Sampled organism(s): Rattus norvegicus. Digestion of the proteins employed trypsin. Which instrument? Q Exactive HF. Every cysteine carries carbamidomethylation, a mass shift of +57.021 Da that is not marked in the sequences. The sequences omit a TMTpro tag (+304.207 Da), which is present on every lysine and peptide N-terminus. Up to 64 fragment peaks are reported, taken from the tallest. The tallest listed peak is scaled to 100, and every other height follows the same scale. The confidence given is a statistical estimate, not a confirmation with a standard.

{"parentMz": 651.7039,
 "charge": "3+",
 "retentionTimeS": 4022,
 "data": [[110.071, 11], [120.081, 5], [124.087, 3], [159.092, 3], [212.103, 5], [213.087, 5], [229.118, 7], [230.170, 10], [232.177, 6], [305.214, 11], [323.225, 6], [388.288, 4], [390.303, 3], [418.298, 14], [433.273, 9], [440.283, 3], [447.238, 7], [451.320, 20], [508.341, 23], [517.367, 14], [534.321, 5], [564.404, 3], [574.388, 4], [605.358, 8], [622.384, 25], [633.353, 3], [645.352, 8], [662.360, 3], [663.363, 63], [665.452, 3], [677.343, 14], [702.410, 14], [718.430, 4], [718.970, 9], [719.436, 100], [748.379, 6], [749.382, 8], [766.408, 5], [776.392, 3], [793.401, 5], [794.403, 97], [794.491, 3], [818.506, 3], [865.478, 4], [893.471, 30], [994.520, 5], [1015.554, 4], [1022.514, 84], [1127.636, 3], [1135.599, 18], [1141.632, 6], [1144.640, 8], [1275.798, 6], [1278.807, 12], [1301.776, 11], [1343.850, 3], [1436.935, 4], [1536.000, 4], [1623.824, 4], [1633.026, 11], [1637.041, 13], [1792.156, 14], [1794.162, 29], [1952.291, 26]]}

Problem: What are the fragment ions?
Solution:
m/z 451.320: y1 +K
m/z 508.341: y2 +G
m/z 622.384: y3 +N
m/z 719.436: y4 +P
m/z 818.506: y5 +V
m/z 433.273: b1 +Q
m/z 534.321: b2 +T
m/z 663.363: b3 +E
m/z 794.403: b4 +M
m/z 893.471: b5 +V
m/z 1022.514: b6 +E
m/z 1135.599: b7 +L
m/z 605.358: y3-NH3
m/z 702.410: y4-NH3
m/z 645.352: b3-H2O
m/z 776.392: b4-H2O
m/z 766.408: a4
m/z 865.478: a5
m/z 994.520: a6
m/z 212.103: internal PN
m/z 229.118: internal VE
m/z 305.214: whole tag

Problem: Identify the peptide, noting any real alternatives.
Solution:
1. QTEMVELVPNGK (0.99)

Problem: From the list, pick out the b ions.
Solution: b1, b2, b3, b4, b5, b6 and b7.

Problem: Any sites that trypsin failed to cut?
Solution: Missed cleavages: none.